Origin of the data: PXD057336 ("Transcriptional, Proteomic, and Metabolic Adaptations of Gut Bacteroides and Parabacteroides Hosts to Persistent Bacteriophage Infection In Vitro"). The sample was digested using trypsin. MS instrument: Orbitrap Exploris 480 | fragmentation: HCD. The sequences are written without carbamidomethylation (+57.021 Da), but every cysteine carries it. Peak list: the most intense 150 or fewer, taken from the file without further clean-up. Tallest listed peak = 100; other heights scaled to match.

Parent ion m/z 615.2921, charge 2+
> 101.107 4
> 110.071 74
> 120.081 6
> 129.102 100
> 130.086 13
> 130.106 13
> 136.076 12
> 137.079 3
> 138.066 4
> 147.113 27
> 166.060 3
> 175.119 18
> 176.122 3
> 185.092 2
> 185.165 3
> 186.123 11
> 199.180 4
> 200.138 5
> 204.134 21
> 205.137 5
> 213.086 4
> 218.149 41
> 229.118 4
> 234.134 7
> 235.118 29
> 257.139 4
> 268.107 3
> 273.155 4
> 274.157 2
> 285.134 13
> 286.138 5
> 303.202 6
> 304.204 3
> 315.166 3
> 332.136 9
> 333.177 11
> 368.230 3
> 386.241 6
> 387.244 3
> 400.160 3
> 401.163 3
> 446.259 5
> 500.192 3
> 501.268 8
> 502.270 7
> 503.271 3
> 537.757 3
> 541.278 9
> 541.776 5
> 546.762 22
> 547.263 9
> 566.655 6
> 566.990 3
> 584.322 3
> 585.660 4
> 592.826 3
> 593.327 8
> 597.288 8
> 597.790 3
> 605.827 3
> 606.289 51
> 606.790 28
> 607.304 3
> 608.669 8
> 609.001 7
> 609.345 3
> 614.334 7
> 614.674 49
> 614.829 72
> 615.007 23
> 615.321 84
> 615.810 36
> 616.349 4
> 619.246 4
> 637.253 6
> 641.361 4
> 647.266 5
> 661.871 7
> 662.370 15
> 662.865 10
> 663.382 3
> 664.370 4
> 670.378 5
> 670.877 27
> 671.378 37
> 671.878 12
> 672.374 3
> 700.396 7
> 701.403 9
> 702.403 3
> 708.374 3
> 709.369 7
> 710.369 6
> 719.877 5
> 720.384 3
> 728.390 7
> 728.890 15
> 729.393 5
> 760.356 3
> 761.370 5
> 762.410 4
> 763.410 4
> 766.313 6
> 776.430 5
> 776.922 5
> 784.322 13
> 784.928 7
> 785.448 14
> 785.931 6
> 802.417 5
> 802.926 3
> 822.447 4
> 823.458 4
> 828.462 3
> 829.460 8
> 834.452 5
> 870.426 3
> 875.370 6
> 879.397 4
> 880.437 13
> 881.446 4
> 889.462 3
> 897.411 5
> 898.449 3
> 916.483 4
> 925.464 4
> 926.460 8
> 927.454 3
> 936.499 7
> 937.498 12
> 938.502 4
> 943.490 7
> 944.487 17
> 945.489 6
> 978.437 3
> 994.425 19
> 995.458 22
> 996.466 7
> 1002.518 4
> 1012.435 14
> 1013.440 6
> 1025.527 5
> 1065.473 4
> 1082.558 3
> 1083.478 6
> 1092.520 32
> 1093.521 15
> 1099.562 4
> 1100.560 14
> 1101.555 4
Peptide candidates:
  HPDSEAFIDAK | secure
Mods: none; Chemical formula: C54H80N14O19; Theoretical neutral mass: 1228.5724 Da; Error: -2.3 ppm; Matched intensity: 42%; Cleavages seen: 9 of 10; Observed mass: 1228.570 Da; Stretches of unproven order: S4-E5
Ion assignments:
mz,ion
101.107,imm. K
110.071,imm. H
120.081,imm. F
129.102,y1-H2O
130.086,y1-NH3
130.106,y1-H2O isotope
147.113,y1
185.092,internal-PD-CO
200.138,y2-H2O
213.086,internal-PD
218.149,y2
229.118,internal-ID
235.118,b2
315.166,y3-H2O
332.136,b3-H2O
333.177,y3
446.259,y4
537.757,y10-H2O++
546.762,y10++
547.263,y10++ isotope
593.327,y5
606.289,prec-H2O++
606.790,prec-H2O++ isotope
619.246,b6-H2O
637.253,b6
647.266,internal-PDSEAF
664.370,y6
766.313,b7-H2O
784.322,b7
879.397,b8-H2O
880.437,y8
881.446,y8 isotope
897.411,b8
978.437,y9-NH3
994.425,b9-H2O
995.458,y9
996.466,y9 isotope
1012.435,b9
1013.440,b9 isotope
1065.473,b10-H2O
1083.478,b10
1092.520,y10
1093.521,y10 isotope